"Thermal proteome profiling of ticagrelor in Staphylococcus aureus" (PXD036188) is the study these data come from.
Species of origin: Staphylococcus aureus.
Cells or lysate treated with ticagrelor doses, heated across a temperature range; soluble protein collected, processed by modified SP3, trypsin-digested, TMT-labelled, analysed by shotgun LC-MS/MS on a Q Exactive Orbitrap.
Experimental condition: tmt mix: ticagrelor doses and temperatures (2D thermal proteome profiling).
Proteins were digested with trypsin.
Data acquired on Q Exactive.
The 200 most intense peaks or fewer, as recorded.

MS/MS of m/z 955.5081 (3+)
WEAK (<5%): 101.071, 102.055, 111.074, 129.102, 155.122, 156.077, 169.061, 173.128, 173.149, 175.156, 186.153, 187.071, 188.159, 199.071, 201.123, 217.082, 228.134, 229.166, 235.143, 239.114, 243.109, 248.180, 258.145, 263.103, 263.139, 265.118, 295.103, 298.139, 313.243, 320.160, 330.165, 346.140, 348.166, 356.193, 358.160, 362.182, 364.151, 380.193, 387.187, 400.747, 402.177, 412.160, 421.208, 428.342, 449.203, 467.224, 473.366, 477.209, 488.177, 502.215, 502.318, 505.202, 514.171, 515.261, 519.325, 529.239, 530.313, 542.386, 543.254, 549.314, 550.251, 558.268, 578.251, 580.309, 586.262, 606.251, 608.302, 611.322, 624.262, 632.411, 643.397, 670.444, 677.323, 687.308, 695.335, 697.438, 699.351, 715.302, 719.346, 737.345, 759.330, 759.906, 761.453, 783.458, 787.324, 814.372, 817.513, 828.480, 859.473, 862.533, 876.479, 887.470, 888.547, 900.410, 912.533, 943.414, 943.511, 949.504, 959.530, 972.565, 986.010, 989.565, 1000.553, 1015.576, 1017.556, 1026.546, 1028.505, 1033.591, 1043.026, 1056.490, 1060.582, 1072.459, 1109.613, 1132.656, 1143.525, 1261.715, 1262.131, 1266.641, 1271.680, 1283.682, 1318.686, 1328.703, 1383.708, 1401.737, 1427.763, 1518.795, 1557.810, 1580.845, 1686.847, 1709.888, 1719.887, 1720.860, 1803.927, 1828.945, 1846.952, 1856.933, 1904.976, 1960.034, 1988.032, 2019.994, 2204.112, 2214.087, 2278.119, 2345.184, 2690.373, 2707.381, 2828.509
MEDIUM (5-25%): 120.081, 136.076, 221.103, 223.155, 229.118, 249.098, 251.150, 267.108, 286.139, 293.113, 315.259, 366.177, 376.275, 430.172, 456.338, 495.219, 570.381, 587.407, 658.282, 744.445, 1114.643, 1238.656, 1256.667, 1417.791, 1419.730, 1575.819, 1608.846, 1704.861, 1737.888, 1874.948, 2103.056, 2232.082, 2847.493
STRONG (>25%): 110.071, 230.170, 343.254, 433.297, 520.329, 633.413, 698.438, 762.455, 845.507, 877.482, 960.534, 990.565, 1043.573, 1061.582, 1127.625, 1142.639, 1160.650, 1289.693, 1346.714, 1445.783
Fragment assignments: 101.071 Q immonium, 102.055 E immonium, 110.071 H immonium, 111.074 H immonium iso1, 120.081 F immonium, 136.076 Y immonium, 169.061 EG-H2O internal, 173.128 TV-CO internal, 187.071 EG internal, 199.071 DT-H2O internal, 201.123 TV internal, 217.082 DT internal, 223.155 HL-CO internal, 228.134 LN internal, 229.118 VE internal, 230.170 intact tag, 235.143 VY-CO internal, 239.114 EH-CO internal, 243.109 NQ internal, 249.098 EH-H2O internal, 251.150 HL internal, 258.145 ISG internal, 263.103 FD internal, 263.139 VY internal, 265.118 YE-CO internal, 267.108 EH internal, 286.139 VEG internal, 293.113 YE internal, 315.259 a1, 320.160 GVY internal, 330.165 TVE internal, 343.254 b1, 346.140 FDT-H2O internal, 356.193 LNQ internal, 358.160 LDE internal, 362.182 EHL-H2O internal, 364.151 FDT internal, 366.177 HLD internal, 376.275 y1, 380.193 EHL internal, 387.187 TVEG internal, 412.160 YEH-H2O internal, 428.342 a2, 430.172 YEH internal, 433.297 y2, 449.203 EGVY internal, 456.338 b2, 495.219 EHLD internal, 502.318 y3-H2O, 505.202 NQFD internal, 520.329 y3, 529.239 VYEH internal, 542.386 a3, 543.254 YEHL internal, 570.381 b3, 633.413 y4, 670.444 a4, 698.438 b4, 744.445 y5-H2O, 759.906 y11²⁺, 762.455 y5, 817.513 a5, 828.480 b5-NH3, 845.507 b5, 859.473 y6-H2O, 877.482 y6, 943.511 b6-NH3, 949.504 precursor-H2O³⁺, 960.534 b6, 986.010 b15-NH3²⁺, 990.565 y7, 1033.591 a7, 1043.026 b16-H2O²⁺, 1043.573 b7-H2O, 1061.582 b7, 1109.613 y8-H2O, 1127.625 y8, 1132.656 a8, 1142.639 b8-H2O, 1160.650 b8, 1238.656 y9-H2O, 1256.667 y9, 1271.680 b9-H2O, 1289.693 b9, 1328.703 b10-H2O, 1346.714 b10, 1417.791 a11, 1419.730 y10, 1427.763 b11-H2O, 1445.783 b11, 1518.795 y11, 1557.810 y12-H2O, 1575.819 y12, 1580.845 a12, 1608.846 b12, 1686.847 y13-H2O, 1704.861 y13, 1709.888 a13, 1719.887 b13-H2O, 1720.860 b13-NH3, 1737.888 b13, 1803.927 y14, 1846.952 a14, 1856.933 b14-H2O, 1874.948 b14, 1904.976 y15, 1960.034 a15, 1988.032 b15, 2019.994 y16, 2103.056 b16, 2204.112 a17, 2214.087 b17-H2O, 2232.082 b17, 2278.119 y18-NH3, 2345.184 b18
Interpretation: [TMT6plex]-LLNQFDTVEGVYEHLDEISGK[TMT6plex], confident, 99%
Formula: C123[13C]8H204N28[15N]2O41
Calculated mass: 2863.5009 Da
Precursor error: +0.5 ppm
Backbone bonds with an ion: 20 of 20
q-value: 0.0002
Precursor neutral mass: 2863.502 Da